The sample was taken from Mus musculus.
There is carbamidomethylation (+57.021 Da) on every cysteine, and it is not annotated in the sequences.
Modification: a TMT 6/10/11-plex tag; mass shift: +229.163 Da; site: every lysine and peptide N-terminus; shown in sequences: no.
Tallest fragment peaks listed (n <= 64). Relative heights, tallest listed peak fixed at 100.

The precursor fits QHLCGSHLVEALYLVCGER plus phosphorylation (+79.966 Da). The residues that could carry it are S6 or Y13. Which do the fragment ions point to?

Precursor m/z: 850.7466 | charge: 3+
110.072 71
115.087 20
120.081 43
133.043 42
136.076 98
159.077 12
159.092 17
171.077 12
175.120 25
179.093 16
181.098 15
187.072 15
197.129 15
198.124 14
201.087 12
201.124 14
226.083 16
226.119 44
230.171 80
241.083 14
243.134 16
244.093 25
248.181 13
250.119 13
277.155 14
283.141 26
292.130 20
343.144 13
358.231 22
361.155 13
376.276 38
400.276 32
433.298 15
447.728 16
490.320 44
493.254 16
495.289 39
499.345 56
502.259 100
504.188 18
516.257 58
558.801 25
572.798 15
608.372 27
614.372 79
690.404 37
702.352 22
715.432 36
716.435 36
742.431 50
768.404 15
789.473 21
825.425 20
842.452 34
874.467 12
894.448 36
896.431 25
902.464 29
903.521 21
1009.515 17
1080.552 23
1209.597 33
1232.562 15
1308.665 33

The site is S6, and the peptide is written QHLCGS(ph)HLVEALYLVCGER. S6 fits y7 at 896.431, y10 at 1209.597 and y11 at 1308.665; the alternative, Y13, fails to.

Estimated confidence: confident
Peak annotations:
Imm-H	110.072
Imm-C(cam)	133.043
Imm-Y	136.076
y1	175.120
y3^2	181.098
cleaved tag	230.171
b1	358.231
b6-H3PO4^2	447.728
b2	495.289
y4-NH3	504.188
b7-H3PO4^2	516.257
b8-H3PO4^2	572.798
b3	608.372
b4	768.404
b5	825.425
b6-H3PO4	894.448
y7	896.431
y8	1009.515
y9	1080.552
y10	1209.597
y11	1308.665